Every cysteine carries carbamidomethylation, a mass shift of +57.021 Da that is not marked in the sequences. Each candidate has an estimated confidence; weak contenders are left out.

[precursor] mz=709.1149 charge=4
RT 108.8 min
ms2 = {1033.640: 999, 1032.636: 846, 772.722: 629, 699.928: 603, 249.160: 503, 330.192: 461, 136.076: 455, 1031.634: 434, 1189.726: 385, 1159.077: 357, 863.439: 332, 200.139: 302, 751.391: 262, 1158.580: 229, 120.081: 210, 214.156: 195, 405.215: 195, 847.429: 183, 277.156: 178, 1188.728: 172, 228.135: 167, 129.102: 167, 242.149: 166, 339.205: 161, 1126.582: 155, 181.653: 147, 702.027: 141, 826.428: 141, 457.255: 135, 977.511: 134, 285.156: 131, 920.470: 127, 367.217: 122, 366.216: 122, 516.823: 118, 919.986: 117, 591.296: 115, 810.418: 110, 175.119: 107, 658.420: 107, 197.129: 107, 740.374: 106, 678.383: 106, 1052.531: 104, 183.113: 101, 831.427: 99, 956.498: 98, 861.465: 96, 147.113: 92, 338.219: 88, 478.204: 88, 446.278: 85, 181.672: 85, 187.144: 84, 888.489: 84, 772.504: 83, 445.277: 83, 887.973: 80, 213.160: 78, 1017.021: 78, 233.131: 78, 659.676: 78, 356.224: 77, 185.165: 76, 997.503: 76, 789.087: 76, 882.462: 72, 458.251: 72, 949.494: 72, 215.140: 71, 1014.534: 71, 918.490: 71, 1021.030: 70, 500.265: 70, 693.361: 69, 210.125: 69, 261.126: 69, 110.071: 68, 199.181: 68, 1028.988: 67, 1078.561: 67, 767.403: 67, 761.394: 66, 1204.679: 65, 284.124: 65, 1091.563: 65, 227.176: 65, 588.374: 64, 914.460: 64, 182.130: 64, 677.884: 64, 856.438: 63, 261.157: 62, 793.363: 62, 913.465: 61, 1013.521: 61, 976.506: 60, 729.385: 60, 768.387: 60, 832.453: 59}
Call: YLQIPDAGHLGFFERPEAVNTAM[Oxidation]LK
Match confidence: 90%
Could also be: none close
Theoretical neutral mass: 2832.4269 Da; Error: +1.3 ppm; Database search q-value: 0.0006; Protein: Putative non-heme bromoperoxidase BpoC (bpoC, P9WNH1); Residues whose order the peaks leave open: Y1-L2, G8-H9, G11-F12, F13-V19, N20-L24
Annotation: 110.071 -> H immonium, 120.081 -> F immonium, 129.102 -> y_1-H2O, 136.076 -> Y immonium, 147.113 -> y_1, 249.160 -> a_2, 277.156 -> b_2, 284.124 -> PDA internal, 285.156 -> AVN internal, 339.205 -> QIP internal, 405.215 -> b_3, 478.204 -> PDAGH internal, 693.361 -> y_6, 702.027 -> y_19+++, 740.374 -> y_20+++, 761.394 -> y_13++, 772.722 -> y_21+++, 810.418 -> y_22+++, 863.439 -> y_15++, 919.986 -> y_16++, 1017.021 -> y_18++, 1052.531 -> y_19++, 1091.563 -> b_10-NH3, 1126.582 -> y_21-CH4SO++, 1158.580 -> y_21++, 1159.077 -> y_21++ M+1

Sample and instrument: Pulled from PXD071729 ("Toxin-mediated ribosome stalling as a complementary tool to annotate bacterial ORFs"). The sample material stems from Mycobacterium tuberculosis H37Rv. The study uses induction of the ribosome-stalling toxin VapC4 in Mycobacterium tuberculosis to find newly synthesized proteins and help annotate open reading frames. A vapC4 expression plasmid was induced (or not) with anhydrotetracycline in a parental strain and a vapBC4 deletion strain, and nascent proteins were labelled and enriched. Digestion enzyme: trypsin. The peptides were measured on Orbitrap Eclipse.